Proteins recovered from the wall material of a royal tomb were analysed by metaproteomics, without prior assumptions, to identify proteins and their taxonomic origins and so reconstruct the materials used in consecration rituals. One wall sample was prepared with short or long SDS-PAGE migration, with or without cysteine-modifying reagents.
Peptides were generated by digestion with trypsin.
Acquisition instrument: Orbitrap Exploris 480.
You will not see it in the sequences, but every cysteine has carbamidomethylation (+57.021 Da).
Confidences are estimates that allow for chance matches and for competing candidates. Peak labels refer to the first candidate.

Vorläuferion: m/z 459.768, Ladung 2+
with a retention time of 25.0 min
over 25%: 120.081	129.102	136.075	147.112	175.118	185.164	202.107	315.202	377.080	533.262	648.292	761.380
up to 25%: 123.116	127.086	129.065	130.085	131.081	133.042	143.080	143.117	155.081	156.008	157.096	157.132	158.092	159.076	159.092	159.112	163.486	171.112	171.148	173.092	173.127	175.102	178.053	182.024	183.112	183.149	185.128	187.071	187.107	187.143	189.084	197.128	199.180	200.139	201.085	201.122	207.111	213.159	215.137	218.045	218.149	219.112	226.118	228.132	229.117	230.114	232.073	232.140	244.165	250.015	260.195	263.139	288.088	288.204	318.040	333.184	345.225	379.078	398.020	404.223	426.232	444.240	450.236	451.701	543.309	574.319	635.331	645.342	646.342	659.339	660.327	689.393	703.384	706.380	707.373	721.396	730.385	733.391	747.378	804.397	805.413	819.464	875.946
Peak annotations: 147.11 -> y1+; 218.15 -> y2+; 315.20 -> y3+; 444.24 -> y4+; 543.31 -> y5+; 706.38 -> y6+; 819.46 -> y7+; 213.16 -> b2+; 129.10 -> y1-H2O+; 130.09 -> y1-NH3+; 200.14 -> y2-H2O+; 201.12 -> y2-NH3+; 426.23 -> y4-H2O+; 185.16 -> a2+; 136.08 -> immonium Y
ID: VLYVEPAK - 99%
Molecular formula: C44H71N9O12
Share of listed intensity explained: 28%
Precursor neutral mass: 917.521 Da